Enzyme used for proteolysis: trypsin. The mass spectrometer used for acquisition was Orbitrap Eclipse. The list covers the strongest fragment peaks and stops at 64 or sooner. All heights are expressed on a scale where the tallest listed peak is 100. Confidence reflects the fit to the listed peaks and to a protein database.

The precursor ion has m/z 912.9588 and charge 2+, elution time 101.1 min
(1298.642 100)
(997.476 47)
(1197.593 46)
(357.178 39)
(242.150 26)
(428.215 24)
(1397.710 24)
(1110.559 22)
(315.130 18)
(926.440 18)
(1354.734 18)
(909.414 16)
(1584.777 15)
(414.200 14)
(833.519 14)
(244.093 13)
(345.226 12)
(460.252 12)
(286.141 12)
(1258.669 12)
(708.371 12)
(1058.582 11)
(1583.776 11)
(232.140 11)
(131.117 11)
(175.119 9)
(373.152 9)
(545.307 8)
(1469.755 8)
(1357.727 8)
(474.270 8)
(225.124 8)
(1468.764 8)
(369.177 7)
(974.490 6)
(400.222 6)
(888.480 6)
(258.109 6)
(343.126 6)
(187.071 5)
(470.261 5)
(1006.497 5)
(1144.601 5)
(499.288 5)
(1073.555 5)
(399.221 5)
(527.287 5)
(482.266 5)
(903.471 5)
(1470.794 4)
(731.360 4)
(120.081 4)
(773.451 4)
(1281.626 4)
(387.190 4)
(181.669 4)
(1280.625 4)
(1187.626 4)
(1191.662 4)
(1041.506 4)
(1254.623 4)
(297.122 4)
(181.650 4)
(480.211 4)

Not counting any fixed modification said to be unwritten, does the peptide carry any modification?
Yep: dioxidation on W10.

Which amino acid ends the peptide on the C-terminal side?
That is arginine (R).

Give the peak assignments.
175.119: y1
187.071: DA internal
225.124: b2-NH3
232.140: y2
242.150: b2
244.093: QD internal
286.141: DAV internal
315.130: QDA internal
345.226: y3
357.178: b3
387.190: DAVT internal
400.222: a4
414.200: QDAV internal
428.215: b4
474.270: y4
499.288: a5
527.287: b5
545.307: y5
708.371: y6
909.414: y7-NH3
926.440: y7
997.476: y8
1110.559: y9
1197.593: y10
1280.625: b11
1281.626: y11-NH3
1298.642: y11
1397.710: y12
1583.776: y14
1584.777: y14+i

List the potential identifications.
IQDAVTSLAW(diox)YAELGR
Match confidence: 0.90

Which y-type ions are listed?
y1, y2, y3, y4, y5, y6, y7, y8, y9, y10, y11, y12 and y14.

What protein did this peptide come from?
Biotin-dependent long chain acyl-coenzyme A carboxylase beta4 subunit (accD4, O53578), residues 138 to 153.

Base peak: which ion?
m/z 1298.642 is identified as y11, representing the last 11 residues (TSLAWYAELGR), charge 1+.